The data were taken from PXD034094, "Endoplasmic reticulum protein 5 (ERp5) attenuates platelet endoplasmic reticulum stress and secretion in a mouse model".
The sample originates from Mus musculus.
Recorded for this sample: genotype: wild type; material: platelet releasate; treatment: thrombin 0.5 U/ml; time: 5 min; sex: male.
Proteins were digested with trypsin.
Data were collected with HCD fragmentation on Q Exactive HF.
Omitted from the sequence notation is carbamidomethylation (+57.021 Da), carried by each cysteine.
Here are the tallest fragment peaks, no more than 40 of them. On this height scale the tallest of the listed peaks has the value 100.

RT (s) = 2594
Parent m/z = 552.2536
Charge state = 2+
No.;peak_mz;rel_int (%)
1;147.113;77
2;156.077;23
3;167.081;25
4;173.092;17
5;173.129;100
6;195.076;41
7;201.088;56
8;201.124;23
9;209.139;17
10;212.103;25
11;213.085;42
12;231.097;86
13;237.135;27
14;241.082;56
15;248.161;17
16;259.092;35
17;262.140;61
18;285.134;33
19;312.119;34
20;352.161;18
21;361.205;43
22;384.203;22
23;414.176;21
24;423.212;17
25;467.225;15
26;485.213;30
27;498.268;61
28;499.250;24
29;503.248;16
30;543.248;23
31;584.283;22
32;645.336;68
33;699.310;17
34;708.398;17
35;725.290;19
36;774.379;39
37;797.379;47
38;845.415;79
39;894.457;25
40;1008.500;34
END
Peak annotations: y1 at 147.113; y2 at 262.140; y3 at 361.205; y4 at 498.268; y5 at 645.336; y6 at 774.379; y7 at 845.415; y7 2+ at 423.212; b2 at 259.092; b2-H2O at 241.082; b3-H2O at 312.119; b6-H2O at 725.290; a2 at 231.097; parent-H2O 2+ at 543.248; int(EA-CO) at 173.092; int(EA) at 201.088; int(HV-CO) at 209.139; int(HV) at 237.135; int(FH) at 285.134; int(HVD) at 352.161; int(FHV) at 384.203; int(EFH) at 414.176; int(AEFH) at 485.213
Candidate peptides:
1. EEAEFHVDK	confident
Chemical formula: C48H70N12O18; Theoretical neutral mass: 1102.4931 Da; Mass error: -0.4 ppm; Matched intensity: 65%; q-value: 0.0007; Protein match: Alpha-1-antitrypsin 1-2 (Serpina1b, P22599); Residues: 222-230; Species: Mus musculus; Measured neutral mass: 1102.493 Da; Peptide ends: one end was not made by the enzyme